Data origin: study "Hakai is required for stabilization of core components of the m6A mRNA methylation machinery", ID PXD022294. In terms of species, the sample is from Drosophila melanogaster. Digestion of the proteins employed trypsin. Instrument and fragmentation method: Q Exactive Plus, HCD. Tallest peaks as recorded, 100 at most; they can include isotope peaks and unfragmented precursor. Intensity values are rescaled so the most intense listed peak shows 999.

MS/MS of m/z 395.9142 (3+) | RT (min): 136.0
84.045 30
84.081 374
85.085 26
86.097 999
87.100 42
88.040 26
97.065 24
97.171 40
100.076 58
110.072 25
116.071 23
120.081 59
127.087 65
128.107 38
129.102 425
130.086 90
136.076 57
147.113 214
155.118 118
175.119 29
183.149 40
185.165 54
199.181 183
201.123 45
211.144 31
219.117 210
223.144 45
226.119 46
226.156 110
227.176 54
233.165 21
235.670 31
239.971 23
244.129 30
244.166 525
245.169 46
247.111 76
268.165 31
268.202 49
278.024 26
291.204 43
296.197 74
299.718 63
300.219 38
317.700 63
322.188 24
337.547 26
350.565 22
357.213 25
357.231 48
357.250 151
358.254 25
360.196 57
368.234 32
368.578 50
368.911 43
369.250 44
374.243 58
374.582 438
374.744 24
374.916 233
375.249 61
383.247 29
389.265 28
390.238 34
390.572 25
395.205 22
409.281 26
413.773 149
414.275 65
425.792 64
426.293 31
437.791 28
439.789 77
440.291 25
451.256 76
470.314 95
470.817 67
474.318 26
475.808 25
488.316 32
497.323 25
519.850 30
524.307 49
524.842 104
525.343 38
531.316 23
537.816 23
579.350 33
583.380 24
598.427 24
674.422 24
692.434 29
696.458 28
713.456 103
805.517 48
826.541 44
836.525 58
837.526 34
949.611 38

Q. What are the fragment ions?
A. 147.113 y1 +K, 244.166 y2 +P, 357.250 y3 +L, 235.670 y4++ +L, 598.427 y5 +K, 299.718 y5++, 713.456 y6 +D, 357.231 y6++, 826.541 y7 +I, 413.773 y7++, 470.314 y8++ +L, 519.850 y9++ +V, 247.111 b2 +M[Oxidation]V, 360.196 b3 +L, 129.102 y1-H2O, 130.086 y1-NH3, 226.156 y2-H2O, 291.204 y5-NH3++, 296.197 b3-CH4SO, 409.281 b4-CH4SO, 524.307 b5-CH4SO, 219.117 a2, 374.582 precursor-CH4SO+++, 390.238 precursor-NH3+++, 183.149 LP-CO internal, 199.181 LI-CO internal, 211.144 LP internal, 227.176 LI internal, 244.129 DK internal, 357.213 IDK internal, 84.081 imm. K-NH3, 86.097 imm. L/I, 88.040 imm. D, 85.085 imm. K-NH3 isotope, 87.100 imm. L/I isotope, 245.169 y2 isotope, 300.219 y5++ isotope, 358.254 y3 isotope, 374.916 precursor-CH4SO+++ isotope, 375.249 precursor-CH4SO+++ 2nd isotope, 390.572 precursor-NH3+++ isotope, 414.275 y7++ isotope, 470.817 y8++ isotope

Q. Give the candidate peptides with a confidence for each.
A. {"M[Oxidation]VLIDKLLPK": "99%"}

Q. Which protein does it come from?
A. Kismet, isoform C (kis, B7Z002), residues 2352 to 2361.

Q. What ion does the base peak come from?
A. m/z 86.097 is imm. L/I: the immonium ion of leucine or isoleucine.

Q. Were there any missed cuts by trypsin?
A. The peptide has 1, after K6.